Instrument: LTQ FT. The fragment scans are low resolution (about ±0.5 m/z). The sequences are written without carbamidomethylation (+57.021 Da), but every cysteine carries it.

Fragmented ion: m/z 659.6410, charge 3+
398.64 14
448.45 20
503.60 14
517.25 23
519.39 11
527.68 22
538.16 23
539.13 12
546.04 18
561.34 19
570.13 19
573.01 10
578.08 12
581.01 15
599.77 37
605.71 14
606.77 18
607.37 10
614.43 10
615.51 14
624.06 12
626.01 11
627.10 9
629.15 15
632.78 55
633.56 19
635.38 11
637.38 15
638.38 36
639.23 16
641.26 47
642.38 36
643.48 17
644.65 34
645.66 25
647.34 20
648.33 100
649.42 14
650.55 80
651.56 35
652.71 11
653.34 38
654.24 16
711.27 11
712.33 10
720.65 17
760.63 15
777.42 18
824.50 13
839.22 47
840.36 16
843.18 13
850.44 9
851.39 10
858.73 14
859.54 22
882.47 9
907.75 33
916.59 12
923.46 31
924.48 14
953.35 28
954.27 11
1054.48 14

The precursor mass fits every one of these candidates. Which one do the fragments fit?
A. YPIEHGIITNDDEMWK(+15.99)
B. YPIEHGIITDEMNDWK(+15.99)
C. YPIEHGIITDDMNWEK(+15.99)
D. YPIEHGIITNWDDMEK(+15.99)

Choose D, YPIEHGIITNWDDMEK(+15.99).

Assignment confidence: 99%
Fragment ions: 527.68 y8++, 538.16 y4, 641.26 y10++, 653.34 y5, 654.24 y5 isotope, 839.22 y6, 840.36 y6 isotope, 907.75 b15++ or y15++, 923.46 b8, 924.48 b8 isotope, 953.35 y7, 954.27 y7 isotope, 1054.48 y8